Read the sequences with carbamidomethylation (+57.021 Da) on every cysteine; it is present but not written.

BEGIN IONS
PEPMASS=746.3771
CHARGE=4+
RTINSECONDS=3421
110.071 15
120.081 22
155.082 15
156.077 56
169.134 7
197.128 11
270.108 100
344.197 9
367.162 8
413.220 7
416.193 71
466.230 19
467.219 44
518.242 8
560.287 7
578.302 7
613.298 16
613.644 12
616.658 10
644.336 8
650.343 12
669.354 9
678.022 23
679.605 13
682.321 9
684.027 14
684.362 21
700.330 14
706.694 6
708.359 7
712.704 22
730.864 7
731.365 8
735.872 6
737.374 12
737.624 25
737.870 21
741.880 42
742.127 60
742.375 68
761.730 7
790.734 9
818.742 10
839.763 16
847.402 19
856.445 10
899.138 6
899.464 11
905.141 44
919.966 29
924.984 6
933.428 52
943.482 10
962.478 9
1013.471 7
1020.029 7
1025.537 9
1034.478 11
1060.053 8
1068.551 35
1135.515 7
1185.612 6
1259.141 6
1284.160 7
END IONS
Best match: PGDPVFSFPSLPKDLLHTTPCFIPYH
How sure: confident
PTMs: only the fixed ones
Molecular formula: C142H204N32O37S
Mass error: +0.2 ppm
Explained intensity: 83%
Assignments: y1 (156.077); y3 (416.193); y7 (933.428); y7++ (467.219); y8 (1034.478); y9 (1135.515); y15++ (919.966); y15+++ (613.644); y17++ (1020.029); y18++ (1068.551); y18+++ (712.704); y19+++ (761.730); y20++ (1185.612); y20+++ (790.734); y21++ (1259.141); y21+++ (839.763); y23+++ (905.141); y24+++ (943.482); y25+++ (962.478); b2 (155.082); b3 (270.108); b4 (367.162); b5 (466.230); b6 (613.298); b7 (700.330); b8 (847.402); b17+++ (616.658); b18+++ (650.343); b19++ (1025.537); b19+++ (684.027); b22+++ (818.742); b23++ (1284.160); b23+++ (856.445); b7-H2O (682.321); b10-H2O (1013.471); parent-H2O++++ (741.880); parent-NH3++++ (742.127); int(PV-CO) (169.134); int(PV) (197.128); int(PVF) (344.197); int(PCFI) (518.242); imm. H (110.071); imm. F (120.081); b19+++ isotope (684.362); parent-NH3++++ isotope (742.375)

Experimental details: Experimental condition: run type: standard. Peptides were fragmented with HCD. Sample: chemically synthesised peptides.